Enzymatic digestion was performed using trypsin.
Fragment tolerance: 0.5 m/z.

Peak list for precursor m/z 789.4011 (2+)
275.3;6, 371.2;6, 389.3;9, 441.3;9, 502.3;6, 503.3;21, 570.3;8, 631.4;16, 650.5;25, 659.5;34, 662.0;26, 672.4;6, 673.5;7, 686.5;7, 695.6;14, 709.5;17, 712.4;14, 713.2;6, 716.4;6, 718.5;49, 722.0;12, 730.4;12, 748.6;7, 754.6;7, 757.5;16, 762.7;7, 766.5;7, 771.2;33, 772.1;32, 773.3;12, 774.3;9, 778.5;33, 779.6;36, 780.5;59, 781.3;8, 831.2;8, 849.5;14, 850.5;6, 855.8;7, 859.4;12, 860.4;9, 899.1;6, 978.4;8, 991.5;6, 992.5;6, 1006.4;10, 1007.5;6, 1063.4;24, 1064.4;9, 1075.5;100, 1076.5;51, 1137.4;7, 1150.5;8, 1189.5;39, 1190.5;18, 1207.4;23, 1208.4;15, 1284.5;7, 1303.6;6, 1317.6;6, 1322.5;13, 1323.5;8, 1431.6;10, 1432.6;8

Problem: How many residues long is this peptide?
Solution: The peptide has 14 residues.

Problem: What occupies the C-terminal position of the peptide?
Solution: Lysine [K].

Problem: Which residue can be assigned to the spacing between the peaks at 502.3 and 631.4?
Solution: Taking the difference yields 129.1, in agreement with glutamate (E), residue mass 129.0.

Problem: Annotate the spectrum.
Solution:
m/z 275.3: y3
m/z 371.2: b3-H2O
m/z 389.3: b3
m/z 502.3: y5
m/z 503.3: b4
m/z 631.4: y6
m/z 650.5: y12-H2O²⁺
m/z 659.5: y12²⁺
m/z 712.4: b6-NH3
m/z 713.2: b6-NH3 iso1
m/z 778.5: y7
m/z 780.5: precursor-H2O²⁺
m/z 849.5: y8
m/z 850.5: y8 iso1
m/z 978.4: y9
m/z 1075.5: y10
m/z 1189.5: y11
m/z 1190.5: y11 iso1
m/z 1303.6: b11
m/z 1317.6: y12
m/z 1431.6: b13
m/z 1432.6: b13 iso1

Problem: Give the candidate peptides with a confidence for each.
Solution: FLQNPEAFEQVGAK
Probability correct: 99%
Not ruled out: none